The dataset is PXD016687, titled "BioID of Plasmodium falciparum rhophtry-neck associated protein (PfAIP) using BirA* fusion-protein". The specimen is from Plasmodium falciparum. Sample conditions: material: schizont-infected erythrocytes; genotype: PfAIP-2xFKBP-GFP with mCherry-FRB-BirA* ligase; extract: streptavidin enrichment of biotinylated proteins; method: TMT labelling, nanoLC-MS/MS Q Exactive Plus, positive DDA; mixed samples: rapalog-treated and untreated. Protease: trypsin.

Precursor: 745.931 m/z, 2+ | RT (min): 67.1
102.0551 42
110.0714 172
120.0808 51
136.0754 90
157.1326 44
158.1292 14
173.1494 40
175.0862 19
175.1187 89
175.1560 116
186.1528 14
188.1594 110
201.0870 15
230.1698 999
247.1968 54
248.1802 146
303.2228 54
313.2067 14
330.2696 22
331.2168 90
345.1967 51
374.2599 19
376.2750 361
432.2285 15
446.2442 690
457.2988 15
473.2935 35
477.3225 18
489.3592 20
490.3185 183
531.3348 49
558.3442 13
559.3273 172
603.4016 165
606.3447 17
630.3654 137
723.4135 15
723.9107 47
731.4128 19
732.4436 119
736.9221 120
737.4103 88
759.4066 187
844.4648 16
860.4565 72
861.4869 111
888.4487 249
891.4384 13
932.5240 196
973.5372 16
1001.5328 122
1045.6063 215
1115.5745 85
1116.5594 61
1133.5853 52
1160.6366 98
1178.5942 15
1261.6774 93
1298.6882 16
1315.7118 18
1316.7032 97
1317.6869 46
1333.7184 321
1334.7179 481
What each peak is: {"376.2750": "y1", "490.3185": "y2", "603.4016": "y3", "732.4436": "y4", "861.4869": "y5", "932.5240": "y6", "1045.6063": "y7", "1160.6366": "y8", "331.2168": "b1", "446.2442": "b2", "559.3273": "b3", "630.3654": "b4", "759.4066": "b5", "888.4487": "b6", "1001.5328": "b7", "1115.5745": "b8", "473.2935": "y2-17", "844.4648": "y5-17", "303.2228": "a1", "531.3348": "a3", "731.4128": "a5", "860.4565": "a6", "973.5372": "a7", "736.9221": "precursor-18(2+)", "737.4103": "precursor-17(2+)", "201.0870": "internal AE", "102.0551": "imm(E)", "230.1698": "tag ion"}
Ranking:
* (+229.16)-TDIAEELNK(+229.16) [99%]
Modified residues: a TMT 6/10/11-plex tag on the N-terminus and a TMT 6/10/11-plex tag on K9 | Chemical formula: C59[13C]8H113N13[15N]2O22 | Theoretical neutral mass: 1489.8394 Da | Cleavages seen: 8 of 8 | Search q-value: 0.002 | Organism: Plasmodium falciparum